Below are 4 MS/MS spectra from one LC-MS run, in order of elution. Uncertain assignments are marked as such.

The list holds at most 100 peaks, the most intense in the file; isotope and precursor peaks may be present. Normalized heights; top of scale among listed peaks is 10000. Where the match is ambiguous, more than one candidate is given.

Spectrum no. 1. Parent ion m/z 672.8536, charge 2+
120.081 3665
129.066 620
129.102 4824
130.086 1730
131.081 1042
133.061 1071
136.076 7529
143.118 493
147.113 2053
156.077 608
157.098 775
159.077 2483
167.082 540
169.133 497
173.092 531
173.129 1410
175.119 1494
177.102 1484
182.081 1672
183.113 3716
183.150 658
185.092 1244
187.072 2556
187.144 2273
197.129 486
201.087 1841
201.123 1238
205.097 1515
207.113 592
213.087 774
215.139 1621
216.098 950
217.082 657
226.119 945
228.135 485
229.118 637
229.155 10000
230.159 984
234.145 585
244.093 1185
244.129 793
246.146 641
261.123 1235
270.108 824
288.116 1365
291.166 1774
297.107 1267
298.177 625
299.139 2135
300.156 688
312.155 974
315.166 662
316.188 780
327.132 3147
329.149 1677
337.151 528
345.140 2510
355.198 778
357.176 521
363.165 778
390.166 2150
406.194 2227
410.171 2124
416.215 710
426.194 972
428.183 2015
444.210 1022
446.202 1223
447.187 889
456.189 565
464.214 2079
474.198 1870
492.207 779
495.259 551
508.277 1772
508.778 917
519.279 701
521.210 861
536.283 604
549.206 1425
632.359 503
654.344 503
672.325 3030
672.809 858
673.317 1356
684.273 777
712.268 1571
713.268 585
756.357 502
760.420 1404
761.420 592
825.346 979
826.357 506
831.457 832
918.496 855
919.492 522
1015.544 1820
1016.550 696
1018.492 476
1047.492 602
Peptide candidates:
- VTEPSAGSDVAAIK: very likely
Mass error: -0.5 ppm
Explained intensity: 18%
Cleavage: one end was not made by the enzyme
Order taken from the database: V1-T2, G7-I13
Matched peaks:
129.102: y1-H2O
130.086: y1-NH3
147.113: y1
173.129: a2
183.113: b2-H2O
201.123: b2
312.155: b3-H2O
508.277: y11^2+
508.778: y11^2+ M+1
760.420: y8
761.420: y8 M+1
831.457: y9
918.496: y10
919.492: y10 M+1
1015.544: y11
1016.550: y11 M+1

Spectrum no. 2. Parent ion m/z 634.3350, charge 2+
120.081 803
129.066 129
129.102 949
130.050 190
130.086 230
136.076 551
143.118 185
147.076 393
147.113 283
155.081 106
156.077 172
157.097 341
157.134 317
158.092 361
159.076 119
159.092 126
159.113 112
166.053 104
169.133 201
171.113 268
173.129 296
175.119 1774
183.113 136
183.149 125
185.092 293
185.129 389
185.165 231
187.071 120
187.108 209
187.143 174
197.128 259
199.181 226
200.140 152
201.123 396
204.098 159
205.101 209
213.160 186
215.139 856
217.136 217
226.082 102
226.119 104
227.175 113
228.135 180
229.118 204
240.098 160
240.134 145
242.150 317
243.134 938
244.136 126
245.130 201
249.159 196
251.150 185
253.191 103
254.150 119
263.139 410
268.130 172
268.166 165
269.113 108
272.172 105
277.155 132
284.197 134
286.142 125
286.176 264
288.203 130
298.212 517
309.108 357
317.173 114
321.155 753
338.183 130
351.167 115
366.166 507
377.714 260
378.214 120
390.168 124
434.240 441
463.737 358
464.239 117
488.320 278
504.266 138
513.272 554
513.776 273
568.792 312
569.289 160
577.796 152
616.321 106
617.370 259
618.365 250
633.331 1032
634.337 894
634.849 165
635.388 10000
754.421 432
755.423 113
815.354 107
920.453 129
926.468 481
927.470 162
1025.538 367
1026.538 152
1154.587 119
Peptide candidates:
- IEVGDHESLLR: near certain
Mass error: -1.1 ppm
Explained intensity: 26%
Cleavage: one end was not made by the enzyme
Order taken from the database: G4-D5, H6-E7, S8-L9
Matched peaks:
158.092: y1-NH3
175.119: y1
215.139: a2
243.134: b2
244.136: b2 M+1
268.130: int(EVG-H2O)
286.142: int(EVG)
288.203: y2
377.714: y6^2+
378.214: y6^2+ M+1
463.737: y8^2+
464.239: y8^2+ M+1
488.320: y4
504.266: y9-H2O^2+
513.272: y9^2+
513.776: y9^2+ M+1
568.792: y10-H2O^2+
569.289: y10-H2O^2+ M+1
577.796: y10^2+
634.337: prec^2+
754.421: y6
755.423: y6 M+1
926.468: y8
927.470: y8 M+1
1025.538: y9
1026.538: y9 M+1
1154.587: y10

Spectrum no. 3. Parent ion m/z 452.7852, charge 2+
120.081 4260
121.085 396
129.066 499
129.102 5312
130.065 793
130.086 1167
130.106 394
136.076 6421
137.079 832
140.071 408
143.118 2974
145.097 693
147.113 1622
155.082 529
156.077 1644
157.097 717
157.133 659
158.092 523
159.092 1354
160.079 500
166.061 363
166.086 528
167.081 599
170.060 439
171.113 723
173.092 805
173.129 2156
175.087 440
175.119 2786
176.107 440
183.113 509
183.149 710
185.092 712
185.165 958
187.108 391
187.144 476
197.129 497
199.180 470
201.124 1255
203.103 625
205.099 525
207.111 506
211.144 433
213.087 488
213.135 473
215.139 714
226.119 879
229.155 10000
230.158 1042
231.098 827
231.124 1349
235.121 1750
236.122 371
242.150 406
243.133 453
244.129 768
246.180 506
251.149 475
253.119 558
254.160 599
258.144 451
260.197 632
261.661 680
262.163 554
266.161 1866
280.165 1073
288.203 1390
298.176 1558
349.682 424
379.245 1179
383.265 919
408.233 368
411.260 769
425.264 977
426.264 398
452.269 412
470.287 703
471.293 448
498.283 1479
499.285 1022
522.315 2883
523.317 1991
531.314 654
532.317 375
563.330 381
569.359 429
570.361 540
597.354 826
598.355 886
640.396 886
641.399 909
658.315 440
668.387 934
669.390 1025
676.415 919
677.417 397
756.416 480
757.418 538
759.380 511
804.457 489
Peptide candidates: unknown

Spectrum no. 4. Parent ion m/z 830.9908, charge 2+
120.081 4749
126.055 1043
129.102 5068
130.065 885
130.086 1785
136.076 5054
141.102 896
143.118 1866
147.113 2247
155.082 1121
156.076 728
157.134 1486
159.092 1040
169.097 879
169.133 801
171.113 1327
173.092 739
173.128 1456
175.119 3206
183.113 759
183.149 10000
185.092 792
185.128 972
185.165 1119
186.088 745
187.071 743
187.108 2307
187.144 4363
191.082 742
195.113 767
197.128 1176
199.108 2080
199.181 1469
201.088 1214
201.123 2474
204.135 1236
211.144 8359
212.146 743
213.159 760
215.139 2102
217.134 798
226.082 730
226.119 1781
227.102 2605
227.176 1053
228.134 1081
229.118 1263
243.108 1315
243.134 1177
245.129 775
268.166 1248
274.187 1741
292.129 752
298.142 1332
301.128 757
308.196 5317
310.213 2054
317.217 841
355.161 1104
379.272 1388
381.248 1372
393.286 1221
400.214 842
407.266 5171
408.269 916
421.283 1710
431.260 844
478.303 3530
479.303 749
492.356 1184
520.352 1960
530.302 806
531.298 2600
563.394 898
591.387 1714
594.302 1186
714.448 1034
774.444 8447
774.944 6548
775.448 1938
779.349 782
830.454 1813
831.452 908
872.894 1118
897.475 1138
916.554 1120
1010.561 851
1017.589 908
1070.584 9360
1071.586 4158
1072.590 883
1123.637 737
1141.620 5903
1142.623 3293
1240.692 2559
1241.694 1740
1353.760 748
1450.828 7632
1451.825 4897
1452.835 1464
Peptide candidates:
- LPPLVAPSLLEQEVR: very likely
Mass error: +6.7 ppm
Explained intensity: 54%
Cleavage: one end was not made by the enzyme
Order taken from the database: P7-E13
Matched peaks:
175.119: y1
183.149: a2
211.144: b2
212.146: b2 M+1
268.166: int(VAP)
274.187: y2
308.196: b3
310.213: int(PLV)
381.248: int(PLVA)
393.286: a4
407.266: int(PPLV)
408.269: int(PPLV) M+1
421.283: b4
478.303: int(PPLVA)
479.303: int(PPLVA) M+1
492.356: a5
520.352: b5
563.394: a6
591.387: b6
774.444: y14^2+
774.944: y14^2+ M+1
775.448: y14^2+ M+2
1070.584: y9
1071.586: y9 M+1
1072.590: y9 M+2
1141.620: y10
1142.623: y10 M+1
1240.692: y11
1241.694: y11 M+1
1450.828: y13
1451.825: y13 M+1
1452.835: y13 M+2

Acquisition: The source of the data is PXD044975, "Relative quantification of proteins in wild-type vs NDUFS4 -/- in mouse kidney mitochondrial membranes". Source species: Mus musculus. Kidney mitochondrial membranes (20 µg) digested with trypsin in 0.5% deoxycholate for 48 h; deoxycholate removed by ethyl acetate extraction; nano C18 reverse-phase LC, 84 min gradient; Q Exactive Plus, HCD top-10 DDA, label-free. The sample: material: kidney mitochondrial membranes; genotype: Ndufs4 knockout (-/-); health: Leigh syndrome model; time: age 4-5 weeks. Protease for the digest: trypsin. Frag. method: HCD.